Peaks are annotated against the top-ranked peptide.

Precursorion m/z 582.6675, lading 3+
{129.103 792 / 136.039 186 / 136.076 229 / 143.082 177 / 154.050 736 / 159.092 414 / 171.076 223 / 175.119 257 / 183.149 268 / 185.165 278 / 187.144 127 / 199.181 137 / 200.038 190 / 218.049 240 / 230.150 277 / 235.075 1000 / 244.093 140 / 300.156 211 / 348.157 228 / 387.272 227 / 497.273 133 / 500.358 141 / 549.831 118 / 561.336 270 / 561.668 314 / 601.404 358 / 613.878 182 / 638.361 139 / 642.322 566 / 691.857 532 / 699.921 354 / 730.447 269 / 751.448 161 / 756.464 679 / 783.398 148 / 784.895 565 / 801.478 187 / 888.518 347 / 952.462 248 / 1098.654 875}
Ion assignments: 235.075 b2, 1098.654 y10, 756.464 y14++, 601.404 y5, 699.921 y13++, 888.518 y8, 561.668 parent-CH4SO+++ isotope, 230.150 internal-TK, 561.336 parent-CH4SO+++, 730.447 y6, 175.119 y1, 348.157 b3, 387.272 y3, 171.076 b2-CH4SO, 801.478 y7, 613.878 y11++, 500.358 y4, 549.831 y10++
Suggested sequence: SM(ox)IATKPISAETLLVR 99%
Formula: C76H136N20O24S
Calculated monoisotopic mass: 1744.9757 Da
Precursor error: +2.8 ppm
Intensity explained: 49%
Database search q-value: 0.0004
Protein match: glucuronosyltransferase (WBGene00095318, A0A2A6C3F5)
Location: 501-516
Protein's organism: Pristionchus pacificus
Order not fixed by the main ion series: S1-M2, A4-T5, P7-I8, L14-V15

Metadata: Species listed for the study: Caenorhabditis briggsae and Pristionchus pacificus. Experimental condition: material: whole animals (gravid adults); genotype: wild type; treatment: IgG control (rabbit IgG); time: adult; extract: immunoprecipitation. For digestion, trypsin was used. Spectra from Q Exactive Plus, fragmentation method HCD.